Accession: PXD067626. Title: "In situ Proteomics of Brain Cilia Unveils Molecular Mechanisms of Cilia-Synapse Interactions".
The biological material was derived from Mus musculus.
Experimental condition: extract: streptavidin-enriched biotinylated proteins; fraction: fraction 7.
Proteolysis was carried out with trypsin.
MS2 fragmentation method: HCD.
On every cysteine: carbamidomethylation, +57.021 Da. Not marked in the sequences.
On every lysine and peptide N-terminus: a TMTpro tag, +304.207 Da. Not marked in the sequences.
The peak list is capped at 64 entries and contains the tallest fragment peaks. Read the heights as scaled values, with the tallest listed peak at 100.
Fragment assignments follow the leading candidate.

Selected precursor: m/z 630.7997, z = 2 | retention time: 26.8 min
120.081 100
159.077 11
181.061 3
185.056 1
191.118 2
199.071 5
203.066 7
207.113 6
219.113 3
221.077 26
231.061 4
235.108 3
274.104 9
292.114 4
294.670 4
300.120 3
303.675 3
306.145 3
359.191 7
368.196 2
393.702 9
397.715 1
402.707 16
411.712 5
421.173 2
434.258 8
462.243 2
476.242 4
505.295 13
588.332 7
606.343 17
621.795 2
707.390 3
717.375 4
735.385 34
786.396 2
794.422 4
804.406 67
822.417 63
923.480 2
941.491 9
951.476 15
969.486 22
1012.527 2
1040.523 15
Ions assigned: 221.077 [y2 +SD], 292.114 [y3 +A], 434.258 [b1 +E], 505.295 [b2 +A], 606.343 [b3 +T], 735.385 [b4 +E], 822.417 [b5 +S], 969.486 [b6 +F], 1040.523 [b7 +A], 203.066 [y2-18], 274.104 [y3-18], 421.173 [y4-18], 588.332 [b3-18], 717.375 [b4-18], 804.406 [b5-18], 951.476 [b6-18], 707.390 [a4], 794.422 [a5], 941.491 [a6], 1012.527 [a7], 621.795 [p-18^2], 159.077 [internal-AS], 191.118 [internal-FA-28], 207.113 [internal-SF-28], 219.113 [internal-FA], 235.108 [internal-SF], 306.145 [internal-SFA], 120.081 [imm. F]
Best match: EATESFASD
Confidence: 99%
Mods: only the fixed ones; Monoisotopic mass: 1259.5842 Da; Mass error: +0.5 ppm; Protein match: Pyruvate kinase PKM (Pkm, P52480); Protein positions: 93-101; Measured neutral mass: 1259.585 Da